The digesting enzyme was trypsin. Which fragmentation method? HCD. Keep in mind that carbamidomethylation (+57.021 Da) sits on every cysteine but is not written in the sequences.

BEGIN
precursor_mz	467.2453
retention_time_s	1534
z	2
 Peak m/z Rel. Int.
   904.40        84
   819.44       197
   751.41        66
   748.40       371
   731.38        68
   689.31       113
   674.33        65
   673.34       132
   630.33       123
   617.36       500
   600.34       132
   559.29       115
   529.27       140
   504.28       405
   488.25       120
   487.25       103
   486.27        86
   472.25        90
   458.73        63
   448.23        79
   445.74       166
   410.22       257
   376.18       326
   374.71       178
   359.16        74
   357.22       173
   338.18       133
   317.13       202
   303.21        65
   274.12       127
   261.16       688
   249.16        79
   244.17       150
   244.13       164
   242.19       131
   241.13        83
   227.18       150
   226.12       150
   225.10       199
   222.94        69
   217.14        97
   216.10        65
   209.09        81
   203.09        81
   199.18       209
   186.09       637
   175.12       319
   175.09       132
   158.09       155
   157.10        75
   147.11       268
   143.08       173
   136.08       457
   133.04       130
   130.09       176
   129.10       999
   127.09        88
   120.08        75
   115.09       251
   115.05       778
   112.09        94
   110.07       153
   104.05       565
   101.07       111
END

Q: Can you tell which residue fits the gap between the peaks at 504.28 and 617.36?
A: The spacing comes out at 113.08. That corresponds to leucine or isoleucine (L/I), residue mass 113.08.

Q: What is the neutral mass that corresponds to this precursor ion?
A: First m/z − 1.00728, then × 2: 932.476 Da.

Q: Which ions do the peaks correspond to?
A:
m/z 104.05: immonium M
m/z 115.05: b1
m/z 129.10: y1-H2O
m/z 130.09: y1-NH3
m/z 147.11: y1
m/z 158.09: a2
m/z 175.09: int. AM-CO
m/z 186.09: b2
m/z 203.09: int. AM
m/z 242.19: int. LK
m/z 244.13: y2-NH3
m/z 261.16: y2
m/z 317.13: b3
m/z 359.16: y3-NH3
m/z 374.71: y6 2+
m/z 376.18: y3
m/z 410.22: y7 2+
m/z 458.73: precursor-NH3 2+
m/z 486.27: y4-H2O
m/z 487.25: y4-NH3
m/z 488.25: int. MLKD
m/z 504.28: y4
m/z 600.34: y5-NH3
m/z 617.36: y5
m/z 673.34: b6
m/z 731.38: y6-NH3
m/z 748.40: y6
m/z 819.44: y7

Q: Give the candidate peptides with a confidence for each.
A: (carb)-AAMLKDNK (99%)